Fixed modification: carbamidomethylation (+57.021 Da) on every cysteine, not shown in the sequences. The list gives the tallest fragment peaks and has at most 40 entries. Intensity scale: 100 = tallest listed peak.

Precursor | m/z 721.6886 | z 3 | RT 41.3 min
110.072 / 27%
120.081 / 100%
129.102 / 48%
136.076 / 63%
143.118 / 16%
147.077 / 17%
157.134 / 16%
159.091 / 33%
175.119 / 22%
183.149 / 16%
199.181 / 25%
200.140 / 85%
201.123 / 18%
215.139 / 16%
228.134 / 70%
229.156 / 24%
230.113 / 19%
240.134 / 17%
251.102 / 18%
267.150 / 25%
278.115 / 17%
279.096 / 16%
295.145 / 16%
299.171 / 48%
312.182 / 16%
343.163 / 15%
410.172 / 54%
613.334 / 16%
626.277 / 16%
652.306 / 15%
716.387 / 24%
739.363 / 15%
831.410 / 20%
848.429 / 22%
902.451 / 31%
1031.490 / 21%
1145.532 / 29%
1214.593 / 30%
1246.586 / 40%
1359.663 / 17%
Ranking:
1) NLAINYDLTNEADQYLHR (0.99)
Modified residues: none
Molecular formula: C94H143N27O32
Error: +2.2 ppm
Matched intensity: 50%
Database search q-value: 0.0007
Organism: Saccharomyces cerevisiae
Peptide ends: one end was not made by the enzyme
Order not shown by the fragments: N1-L2, I4-D7, Q14-L16
Explained peaks: 110.072 is imm H | 136.076 is imm Y | 175.119 is y1 | 200.140 is a2 | 215.139 is internal LT | 228.134 is b2 | 251.102 is internal YD-CO | 278.115 is internal NY | 279.096 is internal YD | 299.171 is b3 | 312.182 is y2 | 716.387 is y5 | 831.410 is y6 | 902.451 is y7 | 1031.490 is y8 | 1145.532 is y9 | 1246.586 is y10 | 1359.663 is y11

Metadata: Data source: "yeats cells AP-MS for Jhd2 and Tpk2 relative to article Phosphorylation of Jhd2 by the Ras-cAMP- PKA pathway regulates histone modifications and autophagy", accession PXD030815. This one is from Saccharomyces cerevisiae. The study asks how glucose availability, via the Ras-cAMP-PKA pathway, regulates histone H3K4 trimethylation through phosphorylation of the demethylase Jhd2 by the PKA subunit Tpk2. Affinity purification-mass spectrometry of tagged Jhd2 and Tpk2 from yeast was used to find interacting proteins and to map Jhd2 phosphorylation sites (S321, S340). Experimental condition: material: affinity-purified protein complexes from cell lysate; medium: YPD rich medium; time: grown to OD600 1.0; extract: anti-FLAG or IgG bead affinity purification, on-bead trypsin digest. Proteins were proteolysed with trypsin. Measured on Q Exactive HF (HCD).